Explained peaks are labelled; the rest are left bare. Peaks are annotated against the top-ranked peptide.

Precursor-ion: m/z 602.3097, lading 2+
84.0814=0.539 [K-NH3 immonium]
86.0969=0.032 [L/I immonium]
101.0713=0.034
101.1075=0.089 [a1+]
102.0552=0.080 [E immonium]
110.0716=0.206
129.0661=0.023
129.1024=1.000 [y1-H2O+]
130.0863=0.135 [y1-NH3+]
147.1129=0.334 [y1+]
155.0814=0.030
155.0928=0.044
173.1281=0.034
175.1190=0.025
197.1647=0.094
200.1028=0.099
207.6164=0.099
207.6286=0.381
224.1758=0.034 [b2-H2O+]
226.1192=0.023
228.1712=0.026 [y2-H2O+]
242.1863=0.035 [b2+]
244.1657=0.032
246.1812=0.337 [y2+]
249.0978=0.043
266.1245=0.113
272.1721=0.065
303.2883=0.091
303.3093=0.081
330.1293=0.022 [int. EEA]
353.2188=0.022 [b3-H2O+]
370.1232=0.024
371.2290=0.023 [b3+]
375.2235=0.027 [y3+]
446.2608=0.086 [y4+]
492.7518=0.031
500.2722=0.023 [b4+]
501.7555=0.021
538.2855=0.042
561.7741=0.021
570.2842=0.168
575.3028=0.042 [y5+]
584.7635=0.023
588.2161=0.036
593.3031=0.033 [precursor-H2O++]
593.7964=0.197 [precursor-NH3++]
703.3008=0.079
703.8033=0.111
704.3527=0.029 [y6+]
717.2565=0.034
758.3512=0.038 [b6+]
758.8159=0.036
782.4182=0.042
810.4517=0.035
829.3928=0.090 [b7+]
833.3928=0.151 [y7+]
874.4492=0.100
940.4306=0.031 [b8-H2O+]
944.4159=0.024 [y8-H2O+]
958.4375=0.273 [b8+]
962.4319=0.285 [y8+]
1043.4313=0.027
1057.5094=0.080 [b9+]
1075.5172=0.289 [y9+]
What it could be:
#1 KLEEEEAEVK (0.99)
Formula: C51H86N12O21
Calculated mass: 1202.6030 Da
Precursor error: +1.5 ppm
Matched intensity: 65%
Bonds covered: 9 of 9
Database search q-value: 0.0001
Residues whose order the peaks leave open: none

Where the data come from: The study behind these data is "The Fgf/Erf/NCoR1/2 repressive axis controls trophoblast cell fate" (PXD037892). Sampled organism(s): Mus musculus. The sample: strain: TSGFP trophoblast stem cell line; material: trophoblast stem cells; genotype: Tbl1x-3xFlag overexpression; treatment: PD0325901; dose: 3 µM; extract: anti-FLAG co-immunoprecipitation of nuclear extract, on-bead digest; method: Q Exactive HF. Digestion enzyme: trypsin. Fragmentation was carried out by HCD.